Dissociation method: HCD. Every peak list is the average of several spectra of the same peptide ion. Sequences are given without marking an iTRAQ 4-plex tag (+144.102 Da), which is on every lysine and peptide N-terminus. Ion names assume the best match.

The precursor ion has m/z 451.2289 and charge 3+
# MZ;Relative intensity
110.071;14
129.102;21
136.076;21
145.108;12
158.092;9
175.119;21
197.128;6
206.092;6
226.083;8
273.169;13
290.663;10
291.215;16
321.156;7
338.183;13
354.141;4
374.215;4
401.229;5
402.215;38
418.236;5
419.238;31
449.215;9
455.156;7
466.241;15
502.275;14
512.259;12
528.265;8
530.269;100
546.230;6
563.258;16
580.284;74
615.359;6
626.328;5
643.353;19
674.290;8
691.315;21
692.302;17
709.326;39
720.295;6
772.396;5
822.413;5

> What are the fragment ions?
175.119 (y1 +R); 338.183 (y2 +Y); 466.241 (y3 +Q); 580.284 (y4 +N); 709.326 (y5 +E); 822.413 (y6 +I); 273.169 (b1 +Q); 402.215 (b2 +E); 530.269 (b3 +Q); 643.353 (b4 +I); 772.396 (b5 +E); 158.092 (y1-NH3); 321.156 (y2-NH3); 449.215 (y3-NH3); 563.258 (y4-NH3); 691.315 (y5-H2O); 692.302 (y5-NH3); 512.259 (b3-H2O); 626.328 (b4-NH3); 374.215 (a2); 502.275 (a3); 615.359 (a4); 136.076 (imm Y); 145.108 (intact tag)

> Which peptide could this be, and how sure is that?
1) QEQIENQYR: 99%

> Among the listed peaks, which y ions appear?
y1, y2, y3, y4, y5 and y6.

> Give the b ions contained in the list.
b1, b2, b3, b4 and b5.